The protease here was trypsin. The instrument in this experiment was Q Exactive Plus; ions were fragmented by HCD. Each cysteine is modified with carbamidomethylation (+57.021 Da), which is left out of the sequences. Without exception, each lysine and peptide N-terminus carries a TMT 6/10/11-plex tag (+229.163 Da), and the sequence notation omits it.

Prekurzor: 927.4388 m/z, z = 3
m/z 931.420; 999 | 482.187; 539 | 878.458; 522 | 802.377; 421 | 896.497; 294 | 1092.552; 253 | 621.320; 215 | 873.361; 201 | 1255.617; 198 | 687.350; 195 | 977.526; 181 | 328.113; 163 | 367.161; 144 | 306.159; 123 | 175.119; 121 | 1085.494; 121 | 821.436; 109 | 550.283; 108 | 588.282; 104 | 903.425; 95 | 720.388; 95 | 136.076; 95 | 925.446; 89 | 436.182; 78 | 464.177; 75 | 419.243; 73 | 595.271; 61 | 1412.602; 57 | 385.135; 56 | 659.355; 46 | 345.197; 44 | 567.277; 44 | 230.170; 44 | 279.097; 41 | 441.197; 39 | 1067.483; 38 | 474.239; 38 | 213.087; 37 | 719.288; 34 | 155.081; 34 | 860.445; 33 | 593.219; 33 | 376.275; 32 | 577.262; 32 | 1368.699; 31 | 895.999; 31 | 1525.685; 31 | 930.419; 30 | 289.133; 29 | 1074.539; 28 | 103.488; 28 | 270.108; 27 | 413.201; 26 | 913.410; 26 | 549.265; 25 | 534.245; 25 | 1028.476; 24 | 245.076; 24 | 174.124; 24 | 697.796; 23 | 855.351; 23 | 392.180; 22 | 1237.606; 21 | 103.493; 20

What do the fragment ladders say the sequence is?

The precursor sits at m/z 927.4388 with charge 3+, so the neutral mass is 2779.295 Da.

Take water plus a proton (19.018) as the start and read the y series from the C-terminus:
y1 175.119: +156.101 = R
y2 306.159: +131.040 = M
y3 419.243: +113.084 = L/I
y4 550.283: +131.040 = M
y5 621.320: +71.037 = A
y6 720.388: +99.068 = V
y7 821.436: +101.048 = T
y8 878.458: +57.022 = G
y9 977.526: +99.068 = V
y10 1092.552: +115.026 = D
y11 1255.617: +163.065 = Y
y12 1368.699: +113.082 = L/I
Subtract the last y ion from the whole peptide (MH+): 1411.60 = an unread stretch

Start at 1.007 (a proton) and follow the b series from the N-terminus:
b1 345.197: +344.190 = D with the terminal +229.16
b2 474.239: +129.042 = E
b3 588.282: +114.043 = N
b4 687.350: +99.068 = V
b5 802.377: +115.027 = D
b6 931.420: +129.043 = E
b7 1028.476: +97.056 = P
b8 1085.494: +57.018 = G
b 1412.602: +327.108 = an unread stretch
b 1525.685: +113.083 = L/I

Together the steps give DENVDEPG[327.108 Da]LYDVGTVAMLMR, with each open stretch written as its mass. I and L are not distinguished.

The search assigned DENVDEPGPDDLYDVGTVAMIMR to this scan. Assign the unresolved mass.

327.108 = PDD (calculated 327.107)
The peptide's calculated mass is 2779.288 Da.

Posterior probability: 99%
Ion assignments:
Y immonium 136.08
internal-PG 155.08
y1 175.12
internal-PD 213.09
cleaved tag 230.17
internal-DE 245.08
internal-GPD 270.11
internal-YD 279.10
y2-NH3 289.13
y2 306.16
internal-PDD 328.11
b1 345.20
internal-PGPD 367.16
internal-GPDD 385.14
internal-DLY 392.18
y3 419.24
internal-VDEP 441.20
b2 474.24
internal-PGPDD 482.19
y4 550.28
b3 588.28
internal-PGPDDL 595.27
y5 621.32
a4 659.36
b4 687.35
internal-PDDLYD 719.29
y6 720.39
b5 802.38
y7 821.44
y8-H2O 860.45
y8 878.46
a6 903.43
b6-H2O 913.41
y17(2+) 925.45
b6 931.42
y9 977.53
b7 1028.48
b8-H2O 1067.48
y10-H2O 1074.54
b8 1085.49
y10 1092.55
y11-H2O 1237.61
y11 1255.62
y12 1368.70
b11 1412.60
b12 1525.69